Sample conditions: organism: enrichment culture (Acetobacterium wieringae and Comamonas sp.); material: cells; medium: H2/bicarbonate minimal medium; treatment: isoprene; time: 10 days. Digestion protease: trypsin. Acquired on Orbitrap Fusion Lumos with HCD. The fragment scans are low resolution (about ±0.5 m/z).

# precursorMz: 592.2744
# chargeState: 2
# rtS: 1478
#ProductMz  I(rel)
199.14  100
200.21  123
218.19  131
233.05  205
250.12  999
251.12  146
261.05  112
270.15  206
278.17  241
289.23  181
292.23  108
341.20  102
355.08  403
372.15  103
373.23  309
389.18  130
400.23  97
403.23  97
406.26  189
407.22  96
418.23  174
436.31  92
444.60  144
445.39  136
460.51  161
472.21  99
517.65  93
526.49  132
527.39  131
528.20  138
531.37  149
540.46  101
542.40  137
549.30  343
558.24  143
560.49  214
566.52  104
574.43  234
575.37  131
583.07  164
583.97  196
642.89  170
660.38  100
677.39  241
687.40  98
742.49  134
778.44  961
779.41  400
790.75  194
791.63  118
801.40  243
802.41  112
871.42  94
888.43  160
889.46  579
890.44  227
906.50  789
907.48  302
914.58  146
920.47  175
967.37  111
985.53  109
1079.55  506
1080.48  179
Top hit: NYQTQMEAAK (prob. 99%)
Mods: none | Molecular formula: C49H78N14O18S | Monoisotopic mass: 1182.5339 Da | Intensity explained: 48% | Bonds covered: 7 of 9 | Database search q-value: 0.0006 | Measured neutral mass: 1182.534 Da | Order not fixed by the main ion series: N1-Y2, A9-K10
Peaks accounted for:
- y2, 218.19
- y3, 289.23
- y4, 418.23
- y5, 549.30
- y6, 677.39
- y7, 778.44
- y8, 906.50
- b2, 278.17
- b3, 406.26
- y2-H2O, 200.21
- y4-H2O, 400.23
- y6-NH3, 660.38
- y8-H2O, 888.43
- y8-NH3, 889.46
- b2-NH3, 261.05
- b3-NH3, 389.18
- a2, 250.12
- y7 isotope, 779.41
- y8-NH3 isotope, 890.44
- y8 isotope, 907.48